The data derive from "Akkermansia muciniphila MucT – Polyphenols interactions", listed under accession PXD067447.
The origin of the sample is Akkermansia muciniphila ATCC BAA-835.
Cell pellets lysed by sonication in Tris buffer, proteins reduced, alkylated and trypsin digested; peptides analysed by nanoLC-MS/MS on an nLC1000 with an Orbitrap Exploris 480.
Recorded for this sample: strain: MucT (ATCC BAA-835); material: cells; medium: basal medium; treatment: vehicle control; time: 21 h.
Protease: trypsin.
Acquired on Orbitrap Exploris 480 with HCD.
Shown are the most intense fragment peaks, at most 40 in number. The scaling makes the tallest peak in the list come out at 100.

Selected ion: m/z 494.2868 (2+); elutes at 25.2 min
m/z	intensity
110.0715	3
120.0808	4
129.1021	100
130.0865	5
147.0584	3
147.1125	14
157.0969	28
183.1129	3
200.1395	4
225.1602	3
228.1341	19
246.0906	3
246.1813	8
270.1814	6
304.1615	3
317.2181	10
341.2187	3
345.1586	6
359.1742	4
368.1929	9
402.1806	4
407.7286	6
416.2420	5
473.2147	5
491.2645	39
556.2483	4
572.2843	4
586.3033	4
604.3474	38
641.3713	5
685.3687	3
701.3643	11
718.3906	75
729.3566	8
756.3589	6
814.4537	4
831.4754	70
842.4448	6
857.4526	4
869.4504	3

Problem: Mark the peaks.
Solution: {"y1 +K": 147.11, "y2 +V": 246.18, "y3 +A": 317.22, "y4 +C[Propionamide]": 491.26, "y5 +I": 604.35, "y6 +N": 718.39, "y7 +L": 831.48, "y7^2": 416.24, "b2 +GV": 157.10, "b3 +L": 270.18, "y1-NH3": 130.09, "y6-NH3": 701.36, "y7-NH3": 814.45, "y7-NH3^2": 407.73, "a2": 129.10, "internal-LN-CO": 200.14, "internal-LN": 228.13, "internal-C[Propionamide]A": 246.09, "internal-LNI": 341.22, "internal-C[Propionamide]AV": 345.16, "internal-IC[Propionamide]A": 359.17, "internal-NIC[Propionamide]": 402.18, "internal-NIC[Propionamide]A": 473.21}

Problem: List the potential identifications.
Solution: GVLNIC[Propionamide]AVK (90%)

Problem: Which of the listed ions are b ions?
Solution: b2 and b3.